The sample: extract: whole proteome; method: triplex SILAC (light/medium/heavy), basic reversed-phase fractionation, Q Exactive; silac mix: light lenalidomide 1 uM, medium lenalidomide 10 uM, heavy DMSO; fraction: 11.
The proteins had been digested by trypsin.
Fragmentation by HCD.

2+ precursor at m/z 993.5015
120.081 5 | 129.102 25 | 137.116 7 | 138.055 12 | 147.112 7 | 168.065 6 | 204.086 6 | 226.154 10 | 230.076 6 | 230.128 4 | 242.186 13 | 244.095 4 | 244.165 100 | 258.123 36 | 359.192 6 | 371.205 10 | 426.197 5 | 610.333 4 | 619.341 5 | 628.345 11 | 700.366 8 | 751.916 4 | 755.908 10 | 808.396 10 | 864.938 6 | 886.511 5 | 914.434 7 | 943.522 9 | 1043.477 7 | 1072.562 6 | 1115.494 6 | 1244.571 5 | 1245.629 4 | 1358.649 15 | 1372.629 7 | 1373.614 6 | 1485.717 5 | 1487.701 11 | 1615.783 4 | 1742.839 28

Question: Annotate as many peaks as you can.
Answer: y1 +K 147.112, y2 +P 244.165, y3 +D 359.192, y5 +FL 619.341, y8 +PLN 943.522, y9 +E 1072.562, y13 1358.649, y14 +E 1487.701, y15 +K 1615.783, y15 2+ 808.396, y16 2+ +L 864.938, b2 +AW 258.123, b3 +L 371.205, b5 +KE 628.345, b9 914.434, b10 +E 1043.477, b16 1742.839, y1-H2O 129.102, y2-H2O 226.154, b5-H2O 610.333, a2 230.128, internal GGD 230.076, internal LK 242.186, internal PLNFLD 700.366, imm. F 120.081

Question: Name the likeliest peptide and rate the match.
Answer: AWLKEGGGDEPLNFLDPK, 99%

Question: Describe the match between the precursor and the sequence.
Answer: The calculated value is m/z 993.5020, and the resulting error is -0.5 ppm.